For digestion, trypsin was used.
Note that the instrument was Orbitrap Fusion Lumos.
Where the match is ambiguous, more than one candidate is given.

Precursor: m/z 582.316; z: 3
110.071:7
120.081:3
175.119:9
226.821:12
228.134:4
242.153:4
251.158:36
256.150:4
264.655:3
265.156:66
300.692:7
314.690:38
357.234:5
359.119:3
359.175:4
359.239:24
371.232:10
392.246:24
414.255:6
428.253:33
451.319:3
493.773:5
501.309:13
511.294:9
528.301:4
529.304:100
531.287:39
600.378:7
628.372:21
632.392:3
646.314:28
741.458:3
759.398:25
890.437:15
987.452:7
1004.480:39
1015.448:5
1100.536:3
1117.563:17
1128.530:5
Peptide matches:
1) (+304.21)-SHVINMLDGDALR (0.99)
Mods: a TMTpro tag on the N-terminus; Chemical formula: C68[13C]7H126N20[15N]2O23S; Calculated monoisotopic mass: 1743.9262 Da; Backbone bonds with an ion: 10 of 12; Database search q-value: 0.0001; Measured neutral mass: 1743.926 Da
Peak labels:
ion	m/z
y1	175.119
y3	359.239
y5	531.287
y6	646.314
y7	759.398
y8	890.437
y9	1004.480
y10	1117.563
b1	392.246
b2	529.304
b2^2+	265.156
b3	628.372
b3^2+	314.690
b4	741.458
b4^2+	371.232
b5^2+	428.253
b6^2+	493.773
y9-NH3	987.452
y10-NH3	1100.536
b2-H2O	511.294
b2-H2O^2+	256.150
a2	501.309
a3	600.378
internal-IN	228.134
internal-DGDA	359.119
internal-INM	359.175
Imm-H	110.071